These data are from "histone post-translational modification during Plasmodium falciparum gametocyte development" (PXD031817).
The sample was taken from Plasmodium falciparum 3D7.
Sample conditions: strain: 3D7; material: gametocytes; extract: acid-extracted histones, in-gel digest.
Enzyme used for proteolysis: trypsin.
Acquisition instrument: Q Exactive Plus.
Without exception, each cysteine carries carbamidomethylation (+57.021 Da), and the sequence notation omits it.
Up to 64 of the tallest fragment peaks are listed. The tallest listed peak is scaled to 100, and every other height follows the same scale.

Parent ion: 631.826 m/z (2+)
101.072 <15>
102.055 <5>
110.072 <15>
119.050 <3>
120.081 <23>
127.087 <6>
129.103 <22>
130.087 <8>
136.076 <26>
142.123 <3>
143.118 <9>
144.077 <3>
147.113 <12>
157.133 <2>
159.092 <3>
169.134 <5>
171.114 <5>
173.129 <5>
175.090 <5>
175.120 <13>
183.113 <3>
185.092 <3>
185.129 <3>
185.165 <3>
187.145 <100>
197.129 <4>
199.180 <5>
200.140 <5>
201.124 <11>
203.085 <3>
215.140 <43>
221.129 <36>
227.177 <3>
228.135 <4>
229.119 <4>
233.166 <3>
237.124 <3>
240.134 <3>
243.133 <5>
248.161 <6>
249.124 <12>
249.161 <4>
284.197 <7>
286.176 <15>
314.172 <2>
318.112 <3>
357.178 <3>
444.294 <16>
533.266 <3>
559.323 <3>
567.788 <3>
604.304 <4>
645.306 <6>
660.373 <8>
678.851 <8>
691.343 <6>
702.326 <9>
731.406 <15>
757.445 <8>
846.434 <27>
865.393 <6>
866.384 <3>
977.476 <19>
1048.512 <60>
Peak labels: 175.120 [y1 +R]; 444.294 [y4 +GLV]; 559.323 [y5 +D]; 660.373 [y6 +T]; 731.406 [y7 +A]; 846.434 [y8 +D]; 977.476 [y9 +M]; 1048.512 [y10 +A]; 215.140 [b2 +TI]; 286.176 [b3 +A]; 197.129 [b2-18]; 187.145 [a2]; 143.118 [internal-GL-28]; 157.133 [internal-IA-28]; 171.114 [internal-GL]; 175.090 [internal-AM-28]; 185.129 [internal-IA]; 203.085 [internal-AM]; 318.112 [internal-AMD]
First choice: TIAMDATDGLVR
Confidence: firm, 99%
Could also be: none
Modified residues: none
Formula: C52H91N15O19S
Calculated monoisotopic mass: 1261.6336 Da
Backbone bonds with an ion: 8 of 11
Source protein: ATP synthase subunit beta (PF3D7_1235700, Q8I0V2)
Species: Plasmodium falciparum
Neutral mass: 1261.637 Da